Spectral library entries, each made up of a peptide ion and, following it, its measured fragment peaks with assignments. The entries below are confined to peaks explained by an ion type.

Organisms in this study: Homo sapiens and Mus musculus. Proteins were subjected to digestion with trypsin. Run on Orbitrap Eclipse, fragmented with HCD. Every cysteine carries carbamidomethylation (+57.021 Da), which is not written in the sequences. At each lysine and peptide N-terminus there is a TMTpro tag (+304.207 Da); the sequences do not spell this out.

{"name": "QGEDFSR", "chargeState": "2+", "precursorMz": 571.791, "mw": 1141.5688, "peaks": [[120.080,19,"immonium F"],[158.092,15,"y1-NH3"],[175.119,63,"y1"],[245.124,20,"y2-NH3"],[305.214,11,"intact tag"],[409.219,100,"y3"],[433.273,25,"b1"],[524.246,15,"y4"],[734.363,45,"b4"]]}
How sure: good